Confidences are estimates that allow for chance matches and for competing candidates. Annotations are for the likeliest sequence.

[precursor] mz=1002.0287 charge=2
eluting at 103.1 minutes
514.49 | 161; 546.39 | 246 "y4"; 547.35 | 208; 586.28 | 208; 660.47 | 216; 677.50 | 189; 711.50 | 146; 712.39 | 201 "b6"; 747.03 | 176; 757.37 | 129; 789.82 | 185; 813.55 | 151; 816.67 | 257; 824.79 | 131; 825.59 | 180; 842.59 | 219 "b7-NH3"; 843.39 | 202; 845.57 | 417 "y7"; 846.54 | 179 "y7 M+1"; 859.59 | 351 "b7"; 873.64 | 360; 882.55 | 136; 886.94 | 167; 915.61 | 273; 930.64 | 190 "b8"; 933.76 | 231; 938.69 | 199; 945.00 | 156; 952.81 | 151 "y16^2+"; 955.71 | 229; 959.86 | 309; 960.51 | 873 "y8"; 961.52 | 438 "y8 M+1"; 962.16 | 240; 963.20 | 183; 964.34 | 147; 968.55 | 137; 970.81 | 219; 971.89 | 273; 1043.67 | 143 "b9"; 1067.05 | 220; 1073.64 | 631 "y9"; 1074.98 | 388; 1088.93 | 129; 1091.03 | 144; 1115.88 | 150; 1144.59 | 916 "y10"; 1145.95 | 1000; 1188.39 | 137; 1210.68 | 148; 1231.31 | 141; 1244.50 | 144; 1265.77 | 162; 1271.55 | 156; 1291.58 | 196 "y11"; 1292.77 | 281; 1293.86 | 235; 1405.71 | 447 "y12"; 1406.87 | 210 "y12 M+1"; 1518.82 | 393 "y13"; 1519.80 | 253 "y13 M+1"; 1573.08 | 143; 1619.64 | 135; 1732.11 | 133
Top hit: VDK(carb)VLNFAIDDAILEER, 60% or (carb)-VDKVLNFAIDDAILEER, 20%
Too few site-determining ions to place the modification firmly.

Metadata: The study covers Triticum aestivum and [Pennisetum] glaucum subsp. monodii. Experimental condition: extract: total protein, SDS-PAGE pre-fractionated, in-gel tryptic digest. The protease used was trypsin. Mass spectrometer: LTQ Orbitrap Elite. Fragmentation method: CID. Fragment masses are of low resolution, good to about 0.5 m/z.